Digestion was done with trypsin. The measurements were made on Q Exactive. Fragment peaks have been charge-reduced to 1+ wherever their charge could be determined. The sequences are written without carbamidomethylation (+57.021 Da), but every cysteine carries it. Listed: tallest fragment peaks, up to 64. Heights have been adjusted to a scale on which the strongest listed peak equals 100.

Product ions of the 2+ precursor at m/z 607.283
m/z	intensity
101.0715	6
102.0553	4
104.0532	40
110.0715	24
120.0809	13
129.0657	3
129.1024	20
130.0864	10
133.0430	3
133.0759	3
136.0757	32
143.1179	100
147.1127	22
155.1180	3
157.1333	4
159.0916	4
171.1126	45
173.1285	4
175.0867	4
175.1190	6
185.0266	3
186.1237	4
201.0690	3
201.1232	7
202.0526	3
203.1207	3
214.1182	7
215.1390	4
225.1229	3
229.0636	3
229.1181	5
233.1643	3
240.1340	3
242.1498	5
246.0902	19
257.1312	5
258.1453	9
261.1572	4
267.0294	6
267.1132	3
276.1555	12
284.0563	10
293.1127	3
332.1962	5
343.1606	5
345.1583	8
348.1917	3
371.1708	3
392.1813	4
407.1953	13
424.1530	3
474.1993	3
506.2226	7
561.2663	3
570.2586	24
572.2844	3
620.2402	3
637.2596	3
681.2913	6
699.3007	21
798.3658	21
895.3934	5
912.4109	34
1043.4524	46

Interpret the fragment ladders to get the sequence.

The precursor at m/z 607.283 with charge 2+ has a neutral mass of 1212.551 Da.

y series, C-terminal end first, starting from the mass of water plus a proton (19.018):
y1 147.1127: +128.0949 = K
y2 276.1555: +129.0428 = E
y3 407.1953: +131.0398 = M
y4 570.2586: +163.0633 = Y
y5 699.3007: +129.0421 = E
y6 798.3658: +99.0651 = V
y7 912.4109: +114.0451 = N
y8 1043.4524: +131.0415 = M
Subtracting the last y ion from MH+: 170.11 = maybe A + V, or G + L/I; order not shown

Together the steps give (170.11 Da)MNVEYMEK, with each open stretch written as its mass.

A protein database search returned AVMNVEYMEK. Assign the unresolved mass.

AV accounts for the 170.11 gap (calc. 170.106).
Calculated mass 1212.552 Da; observed 1212.551 Da.

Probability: 0.99
Fragment matches: 147.1127: y1, 276.1555: y2, 407.1953: y3, 570.2586: y4, 699.3007: y5, 798.3658: y6, 912.4109: y7, 1043.4524: y8, 171.1126: b2, 129.1024: y1-H2O, 130.0864: y1-NH3, 258.1453: y2-H2O, 681.2913: y5-H2O, 895.3934: y7-NH3, 143.1179: a2, 186.1237: int(NV-CO), 201.1232: int(VE-CO), 214.1182: int(NV), 229.1181: int(VE), 246.0902: int(MN), 293.1127: int(EY), 343.1606: int(NVE), 345.1583: int(VMN), 392.1813: int(VEY), 424.1530: int(EYM), 474.1993: int(MNVE), 506.2226: int(NVEY), 102.0553: immonium E, 104.0532: immonium M, 136.0757: immonium Y